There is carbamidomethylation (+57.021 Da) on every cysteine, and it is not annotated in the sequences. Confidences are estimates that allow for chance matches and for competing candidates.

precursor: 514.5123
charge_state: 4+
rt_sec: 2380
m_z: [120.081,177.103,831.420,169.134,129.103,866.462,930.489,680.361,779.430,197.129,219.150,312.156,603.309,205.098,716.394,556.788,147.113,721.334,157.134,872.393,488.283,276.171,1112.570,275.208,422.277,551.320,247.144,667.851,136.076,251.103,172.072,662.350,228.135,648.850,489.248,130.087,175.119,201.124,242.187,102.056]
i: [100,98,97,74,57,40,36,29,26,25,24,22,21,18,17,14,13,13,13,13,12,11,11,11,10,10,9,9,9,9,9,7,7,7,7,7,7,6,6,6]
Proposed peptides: {"GFLKDCPSGNLSVEEFKK": "99%"}
Molecular formula: C91H143N23O29S
Precursor mass error: +2.8 ppm
Intensity explained: 54%
Bonds covered: 9 of 17
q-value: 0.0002
Protein match: Neurocalcin homolog isoform X1 (LOC116305731, A0A6P8IWQ5)
Residues: 33-50
Measured neutral mass: 2054.020 Da
Annotation: Imm-E at 102.056 | Imm-F at 120.081 | y1-18 at 129.103 | y1-17 at 130.087 | y1 at 147.113 | int GN at 172.072 | a2 at 177.103 | int LS at 201.124 | b2 at 205.098 | int NL at 228.135 | int LK at 242.187 | y2 at 275.208 | int FK at 276.171 | y3 at 422.277 | y4 at 551.320 | y5-18 at 662.350 | y12^2 at 667.851 | y5 at 680.361 | b6 at 721.334 | y6 at 779.430 | y7 at 866.462

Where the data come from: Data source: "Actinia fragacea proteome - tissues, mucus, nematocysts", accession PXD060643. Species sampled: Actinia fragacea. Sample details: extract: SDT buffer protein extract, trypsin digest. The protease used was trypsin. Precursors were fragmented using HCD; instrument: Q Exactive HF.